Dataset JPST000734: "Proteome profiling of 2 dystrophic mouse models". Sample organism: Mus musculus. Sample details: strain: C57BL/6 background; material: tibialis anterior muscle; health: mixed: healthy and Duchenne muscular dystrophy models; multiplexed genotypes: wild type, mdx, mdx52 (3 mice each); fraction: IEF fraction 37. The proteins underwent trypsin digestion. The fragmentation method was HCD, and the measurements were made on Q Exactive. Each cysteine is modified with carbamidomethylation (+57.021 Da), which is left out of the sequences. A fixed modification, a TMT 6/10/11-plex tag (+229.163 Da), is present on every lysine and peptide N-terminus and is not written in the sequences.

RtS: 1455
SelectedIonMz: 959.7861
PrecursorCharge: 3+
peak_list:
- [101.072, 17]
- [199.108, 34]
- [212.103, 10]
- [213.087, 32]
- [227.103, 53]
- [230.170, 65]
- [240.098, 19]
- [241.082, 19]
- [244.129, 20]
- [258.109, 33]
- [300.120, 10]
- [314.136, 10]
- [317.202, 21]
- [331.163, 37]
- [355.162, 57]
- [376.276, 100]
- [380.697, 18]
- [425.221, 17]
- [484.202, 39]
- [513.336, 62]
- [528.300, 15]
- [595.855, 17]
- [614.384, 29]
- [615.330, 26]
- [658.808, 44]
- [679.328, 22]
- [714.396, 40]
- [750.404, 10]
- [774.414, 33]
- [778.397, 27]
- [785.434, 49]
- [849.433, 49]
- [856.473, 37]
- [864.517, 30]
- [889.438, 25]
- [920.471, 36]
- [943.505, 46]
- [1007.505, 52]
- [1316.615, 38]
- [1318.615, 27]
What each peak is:
376.276 → y1
513.336 → y2
614.384 → y3
774.414 → y4
889.438 → y5
1316.615 → y9
658.808 → y9++
317.202 → b1
679.328 → b4
778.397 → b5
849.433 → b6
920.471 → b7
1007.505 → b8
528.300 → b3-CH4SO
615.330 → b4-CH4SO
714.396 → b5-CH4SO
785.434 → b6-CH4SO
856.473 → b7-CH4SO
943.505 → b8-CH4SO
750.404 → a5
199.108 → int(PE-CO)
213.087 → int(PD)
227.103 → int(PE)
240.098 → int(EQ-H2O)
258.109 → int(EQ)
300.120 → int(PDS)
314.136 → int(SPE)
355.162 → int(PEQ)
484.202 → int(PEQE)
101.072 → immonium Q
230.170 → cleaved tag
Best hit: SM[+15.9949]QSVAASPEQEAPDSQDCTHK (confident)
Modified residues: oxidation on M2
Precursor error: +1.5 ppm
Matched intensity: 85%
Backbone bonds with an ion: 12 of 21
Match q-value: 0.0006
Taxon: Mus musculus